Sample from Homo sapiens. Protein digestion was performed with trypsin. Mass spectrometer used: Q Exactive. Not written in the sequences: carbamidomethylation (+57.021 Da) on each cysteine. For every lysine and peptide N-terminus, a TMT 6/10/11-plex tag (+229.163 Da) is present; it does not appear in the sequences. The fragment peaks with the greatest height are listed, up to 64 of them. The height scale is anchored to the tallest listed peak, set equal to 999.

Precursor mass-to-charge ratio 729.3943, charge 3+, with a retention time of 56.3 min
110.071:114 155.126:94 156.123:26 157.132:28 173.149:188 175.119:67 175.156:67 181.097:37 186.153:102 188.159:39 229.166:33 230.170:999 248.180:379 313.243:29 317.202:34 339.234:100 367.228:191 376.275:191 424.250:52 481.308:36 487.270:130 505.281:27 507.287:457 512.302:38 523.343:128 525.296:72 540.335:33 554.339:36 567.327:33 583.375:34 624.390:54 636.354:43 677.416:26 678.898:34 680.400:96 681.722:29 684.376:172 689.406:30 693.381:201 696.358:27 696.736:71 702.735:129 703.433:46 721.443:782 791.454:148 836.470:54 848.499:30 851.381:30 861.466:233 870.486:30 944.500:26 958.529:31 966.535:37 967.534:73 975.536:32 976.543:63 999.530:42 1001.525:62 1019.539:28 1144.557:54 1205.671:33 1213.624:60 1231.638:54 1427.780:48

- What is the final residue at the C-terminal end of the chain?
  Lysine (K)

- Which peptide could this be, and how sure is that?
  HGT(+79.97)PQKYDPTFK
Estimated confidence: 99%

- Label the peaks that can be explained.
  110.071 (imm. H), 230.170 (cleaved tag), 339.234 (a1), 367.228 (b1), 376.275 (y1), 424.250 (b2), 507.287 (b3-H3PO4), 523.343 (y2), 583.375 (PQK internal), 624.390 (y3), 636.354 (KYD internal), 678.898 (y7 2+), 684.376 (b8-H3PO4 2+), 696.736 (p-H3PO4 3+), 703.433 (y4-H2O), 721.443 (y4), 791.454 (y9 2+), 836.470 (y5), 861.466 (PQKYD internal), 999.530 (y6)

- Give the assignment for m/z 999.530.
  You are looking at y6 at m/z 999.530, which corresponds to the last 6 residues (YDPTFK), charge 1+.